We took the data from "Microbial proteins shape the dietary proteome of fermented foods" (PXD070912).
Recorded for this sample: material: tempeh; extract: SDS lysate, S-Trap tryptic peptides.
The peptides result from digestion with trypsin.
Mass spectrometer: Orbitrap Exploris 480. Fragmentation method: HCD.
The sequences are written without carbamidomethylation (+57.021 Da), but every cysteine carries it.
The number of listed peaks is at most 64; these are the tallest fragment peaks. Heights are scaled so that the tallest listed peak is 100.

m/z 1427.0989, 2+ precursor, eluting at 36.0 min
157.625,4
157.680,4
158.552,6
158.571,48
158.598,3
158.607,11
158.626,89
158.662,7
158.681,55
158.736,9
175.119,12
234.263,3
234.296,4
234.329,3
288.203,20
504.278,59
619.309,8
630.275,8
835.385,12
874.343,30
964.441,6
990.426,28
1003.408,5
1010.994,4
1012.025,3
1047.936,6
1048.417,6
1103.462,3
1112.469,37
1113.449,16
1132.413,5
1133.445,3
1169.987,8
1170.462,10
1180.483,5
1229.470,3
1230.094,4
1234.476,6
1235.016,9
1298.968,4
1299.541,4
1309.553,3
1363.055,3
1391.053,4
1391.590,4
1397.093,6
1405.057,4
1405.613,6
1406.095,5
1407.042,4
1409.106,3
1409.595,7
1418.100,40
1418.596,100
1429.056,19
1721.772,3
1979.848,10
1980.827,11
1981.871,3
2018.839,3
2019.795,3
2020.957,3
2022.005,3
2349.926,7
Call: KQEEDEDEEQQRESEESEDSELR (99%)
Modifications: none | Mass error: +4.5 ppm | Share of listed intensity explained: 51% | Backbone bonds with an ion: 15 of 22 | Observed mass: 2852.183 Da | Stretches of unproven order: Q2-E3, Q10-R12, S14-E15, S17-E18, S20-E21
Matched peaks:
mz,ion
175.119,y_1
288.203,y_2
504.278,y_4
619.309,y_5
835.385,y_7
964.441,y_8
1180.483,y_10
1309.553,y_11
1721.772,y_14
1979.848,y_16
990.426,y_16^2
1047.936,y_17^2
1112.469,y_18^2
1169.987,y_19^2
1234.476,y_20^2
1363.055,y_22^2
630.275,b_5
874.343,b_7
1132.413,b_9
2018.839,b_16
2349.926,b_19
1103.462,y_18-H2O^2
1418.100,p-H2O^2
1418.596,p-NH3^2